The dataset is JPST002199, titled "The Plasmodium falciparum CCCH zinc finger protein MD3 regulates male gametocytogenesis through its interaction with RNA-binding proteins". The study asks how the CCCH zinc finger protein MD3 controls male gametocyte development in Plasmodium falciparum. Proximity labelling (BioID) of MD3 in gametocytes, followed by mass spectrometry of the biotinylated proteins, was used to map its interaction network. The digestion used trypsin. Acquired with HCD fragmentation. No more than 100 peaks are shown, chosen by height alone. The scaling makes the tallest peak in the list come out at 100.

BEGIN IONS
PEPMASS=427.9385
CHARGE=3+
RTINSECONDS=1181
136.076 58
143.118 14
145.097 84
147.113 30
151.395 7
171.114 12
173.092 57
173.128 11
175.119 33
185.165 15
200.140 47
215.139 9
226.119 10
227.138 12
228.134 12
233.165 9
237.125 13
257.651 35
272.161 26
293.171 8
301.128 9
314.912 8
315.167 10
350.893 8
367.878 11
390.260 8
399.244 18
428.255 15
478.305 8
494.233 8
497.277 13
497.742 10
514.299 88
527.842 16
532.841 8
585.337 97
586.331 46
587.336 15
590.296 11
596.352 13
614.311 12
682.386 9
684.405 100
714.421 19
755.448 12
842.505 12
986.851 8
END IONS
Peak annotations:
- 200.14: a2
- 586.33: y5
- 175.12: y1
- 714.42: y6
- 527.84: y9++
- 587.34: y5 iso1
- 228.13: b2
- 478.31: y8++
Best candidate: NIVIKKPSNIR
Probability correct: 99%
Modifications: none
Chemical formula: C57H104N18O15
Calculated mass: 1280.7929 Da
Mass error: +0.6 ppm
Bonds covered: 5 of 10
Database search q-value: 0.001
Neutral mass: 1280.794 Da
Another precursor seems to contribute: TAVAPIER, charge 2, m/z 428.75; its peaks: b2 173.09, b3 272.16, y4 514.30, y5 585.34, y6 684.41